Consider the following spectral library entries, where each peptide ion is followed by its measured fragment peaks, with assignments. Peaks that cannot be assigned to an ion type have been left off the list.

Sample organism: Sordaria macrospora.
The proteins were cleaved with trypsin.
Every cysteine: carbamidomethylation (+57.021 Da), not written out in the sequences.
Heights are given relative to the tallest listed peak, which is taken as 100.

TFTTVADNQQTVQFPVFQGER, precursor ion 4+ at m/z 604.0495
#1 {173.13, 9} int TV-CO
#2 {175.12, 9} y1
#3 {185.09, 7} int TT-H2O
#4 {197.13, 6} int PV
#5 {201.12, 6} int TV
#6 {203.10, 2} int TT
#7 {221.13, 66} a2
#8 {228.13, 11} int VQ
#9 {230.08, 3} int DN
#10 {231.11, 5} b2-H2O
#11 {248.14, 2} int QF-CO
#12 {249.12, 26} b2
#13 {257.13, 2} int QQ
#14 {276.14, 4} int QF
#15 {284.16, 6} int TTV-H2O
#16 {302.17, 2} int TTV
#17 {311.17, 2} int QTV-H2O
#18 {329.18, 5} int QTV
#19 {332.16, 7} b3-H2O
#20 {350.17, 5} b3
#21 {361.18, 14} y3
#22 {429.17, 4} int ADNQ
#23 {433.21, 11} b4-H2O
#24 {472.22, 4} y4-NH3
#25 {489.24, 16} y4
#26 {532.28, 10} b5-H2O
#27 {550.29, 4} b5
#28 {636.31, 65} y5
#29 {718.34, 2} b7-H2O
#30 {735.38, 20} y6
#31 {815.40, 2} y7-NH3
#32 {832.43, 100} y7
#33 {979.50, 23} y8
#34 {1107.55, 16} y9
Chance of being right: 99%

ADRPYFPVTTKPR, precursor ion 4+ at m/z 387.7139
#1 {112.09, 2} imm(R-NH3)
#2 {120.08, 80} imm(F)
#3 {159.08, 2} a2
#4 {175.12, 6} y1
#5 {187.07, 1} b2
#6 {201.12, 2} int VT
#7 {217.13, 1} int FP-CO
#8 {233.13, 2} int PY-CO
#9 {245.13, 2} int FP
#10 {255.15, 4} y2-NH3
#11 {261.12, 2} int PY
#12 {266.83, 2} y7³⁺
#13 {272.14, 2} int DR
#14 {272.17, 15} y2
#15 {298.18, 3} int PVT
#16 {342.21, 2} y6-H2O²⁺
#17 {343.17, 10} b3
#18 {351.22, 4} y6²⁺
#19 {399.75, 26} y7²⁺
#20 {400.26, 9} y3
#21 {417.22, 5} int RPY
#22 {440.23, 5} b4
#23 {473.28, 2} y8²⁺
#24 {483.31, 1} y4-H2O
#25 {501.31, 21} y4
#26 {532.25, 11} int DRPY
#27 {564.29, 6} int RPYF
#28 {575.29, 58} a5
#29 {584.35, 3} y5-H2O
#30 {585.34, 2} y5-NH3
#31 {602.36, 100} y5
#32 {603.28, 56} b5
#33 {683.42, 2} y6-H2O
#34 {684.41, 1} y6-NH3
#35 {701.43, 35} y6
#36 {722.36, 28} a6
#37 {750.35, 7} b6
#38 {780.47, 7} y7-H2O
#39 {798.48, 12} y7
Chance of being right: 99%

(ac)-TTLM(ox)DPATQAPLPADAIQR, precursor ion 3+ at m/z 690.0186
#1 {169.10, 6} int PA
#2 {175.12, 4} y1
#3 {183.15, 14} int PL-CO
#4 {211.15, 5} int PL
#5 {212.10, 2} int TQ-H2O
#6 {227.10, 12} b2-H2O
#7 {230.11, 6} int TQ
#8 {263.07, 3} int M(ox)D
#9 {284.12, 3} int DPA
#10 {301.15, 2} int ATQ
#11 {330.20, 2} a3
#12 {340.19, 7} b3-H2O
#13 {355.16, 1} int PADA
#14 {358.20, 10} b3
#15 {385.17, 1} int DPAT
#16 {398.21, 3} int PATQ
#17 {416.26, 2} y3
#18 {469.24, 7} int PATQA
#19 {477.20, 3} int TLM(ox)D
#20 {487.23, 2} b4-H2O
#21 {487.30, 16} y4
#22 {505.23, 1} b4
#23 {602.24, 3} b5-H2O
#24 {602.33, 3} y5
#25 {673.36, 7} y6
#26 {770.42, 100} y7
#27 {883.51, 4} y8
#28 {980.55, 74} y9
#29 {1051.60, 11} y10
#30 {1088.49, 2} b10
Chance of being right: 99%

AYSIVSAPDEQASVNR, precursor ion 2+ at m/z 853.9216
#1 {136.08, 6} imm(Y)
#2 {173.13, 4} int SI-CO
#3 {175.12, 2} y1
#4 {201.12, 4} int SI
#5 {207.11, 6} a2
#6 {235.11, 9} b2
#7 {251.10, 1} int YS
#8 {282.18, 2} int SIV-H2O
#9 {289.16, 3} y2
#10 {300.19, 4} int SIV
#11 {304.13, 20} b3-H2O
#12 {322.14, 13} b3
#13 {371.23, 2} int IVSA
#14 {372.19, 1} int ASVN
#15 {388.23, 2} y3
#16 {407.23, 3} a4
#17 {417.21, 14} b4-H2O
#18 {435.22, 4} b4
#19 {475.26, 3} y4
#20 {508.24, 4} y9²⁺
#21 {516.28, 2} b5-H2O
#22 {534.29, 1} b5
#23 {541.23, 1} int PDEQA
#24 {543.76, 2} y10²⁺
#25 {546.30, 3} y5
#26 {603.31, 1} b6-H2O
#27 {621.32, 1} b6
#28 {674.36, 6} y6
#29 {803.40, 15} y7
#30 {918.43, 2} y8
#31 {998.45, 3} y9-NH3
#32 {1015.48, 100} y9
#33 {1086.52, 28} y10
#34 {1155.54, 2} y11-H2O
#35 {1173.56, 82} y11
#36 {1254.60, 1} y12-H2O
#37 {1272.62, 34} y12
#38 {1385.69, 3} y13
#39 {1472.74, 4} y14
Chance of being right: 99%

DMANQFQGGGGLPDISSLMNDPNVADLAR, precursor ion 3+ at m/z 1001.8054
#1 {213.09, 16} int PD
#2 {219.08, 3} a2
#3 {243.11, 3} int NQ
#4 {246.16, 4} y2
#5 {247.07, 4} b2
#6 {311.17, 3} int PNV
#7 {314.18, 2} y6-NH3²⁺
#8 {318.11, 2} b3
#9 {326.17, 8} int LPD
#10 {359.24, 13} y3
#11 {361.12, 1} int MND
#12 {428.24, 3} y8²⁺
#13 {432.15, 2} b4
#14 {474.27, 6} y4
#15 {543.19, 2} b5-NH3
#16 {545.30, 12} y5
#17 {560.21, 7} b5
#18 {644.38, 5} y6
#19 {690.25, 3} b6-NH3
#20 {707.27, 5} b6
#21 {758.41, 4} y7
#22 {818.32, 4} b7-NH3
#23 {835.33, 5} b7
#24 {855.47, 100} y8
#25 {914.45, 1} y17²⁺
#26 {949.37, 2} b9
#27 {970.50, 19} y9
#28 {1046.40, 4} b11-NH3
#29 {1063.41, 5} b11
#30 {1067.50, 4} y10-NH3
#31 {1084.54, 39} y10
#32 {1158.49, 6} b12-H2O
#33 {1176.51, 21} b12
#34 {1198.55, 4} y11-NH3
#35 {1215.58, 40} y11
#36 {1328.66, 6} y12
#37 {1388.58, 5} b14
#38 {1415.67, 7} y13
#39 {1485.67, 2} y14-NH3
#40 {1502.71, 7} y14
Chance of being right: 99%

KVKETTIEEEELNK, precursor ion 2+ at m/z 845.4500
#1 {129.10, 100} y1-H2O
#2 {147.11, 6} y1
#3 {210.16, 4} b2-H2O
#4 {228.17, 19} b2
#5 {244.13, 7} y2-NH3
#6 {261.15, 36} y2
#7 {356.27, 6} b3
#8 {374.24, 19} y3
#9 {467.30, 9} b4-H2O
#10 {503.28, 6} y4
#11 {731.87, 12} y12²⁺
#12 {800.48, 5} b7
#13 {836.95, 29} parent-NH3²⁺
#14 {890.41, 11} y7
#15 {1104.53, 8} y9
#16 {1205.58, 10} y10
#17 {1316.65, 26} b11
#18 {1317.65, 36} b11 iso1
#19 {1334.62, 10} y11
Chance of being right: 99%